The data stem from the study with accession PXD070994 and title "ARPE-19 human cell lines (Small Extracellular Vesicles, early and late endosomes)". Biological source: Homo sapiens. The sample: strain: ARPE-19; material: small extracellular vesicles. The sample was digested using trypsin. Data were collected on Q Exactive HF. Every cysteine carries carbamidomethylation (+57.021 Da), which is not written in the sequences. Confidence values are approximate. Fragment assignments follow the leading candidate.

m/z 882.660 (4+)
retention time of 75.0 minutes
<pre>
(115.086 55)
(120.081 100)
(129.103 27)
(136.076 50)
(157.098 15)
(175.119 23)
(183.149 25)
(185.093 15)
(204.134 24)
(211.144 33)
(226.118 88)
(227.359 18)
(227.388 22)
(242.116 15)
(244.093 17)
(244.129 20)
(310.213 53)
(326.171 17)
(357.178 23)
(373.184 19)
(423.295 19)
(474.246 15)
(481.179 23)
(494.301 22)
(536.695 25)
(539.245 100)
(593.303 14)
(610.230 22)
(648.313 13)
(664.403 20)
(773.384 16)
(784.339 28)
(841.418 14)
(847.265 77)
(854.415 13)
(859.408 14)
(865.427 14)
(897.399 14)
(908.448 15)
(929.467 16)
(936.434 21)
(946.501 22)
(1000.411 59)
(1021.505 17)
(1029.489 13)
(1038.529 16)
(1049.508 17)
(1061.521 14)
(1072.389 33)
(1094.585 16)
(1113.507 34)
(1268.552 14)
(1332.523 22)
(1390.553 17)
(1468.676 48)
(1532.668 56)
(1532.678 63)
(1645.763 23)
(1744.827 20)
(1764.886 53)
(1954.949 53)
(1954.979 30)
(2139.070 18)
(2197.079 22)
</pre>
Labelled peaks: y2 (204.13), y5 (593.30), y8 (908.45), y13 (1532.68), y14 (1645.76), y15 (1744.83), y16++ (929.47), y17 (1954.98), y18++ (1021.51), y19 (2139.07), b7 (847.27), b9 (1072.39), b9++ (536.70), b10++ (610.23), b11 (1332.52), y1-H2O (129.10), y13-CH4SO (1468.68), y19-NH3++ (1061.52), internal GPS (242.12), internal PLV (310.21), internal PQF (373.18), internal PLVI (423.30), internal PSPLV (494.30), imm F (120.08)
Assignment: AHM[+15.9949]EDSCPQFLGPSPLVIPM[+15.9949]NHETDVNFQGK - 90%
Modifications: oxidation on M3 and oxidation on M20
Explained intensity: 40%
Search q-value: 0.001
Stretches of unproven order: A1-C7, P8-Q9, P19-E23, T24-V26, N27-Q29, G30-K31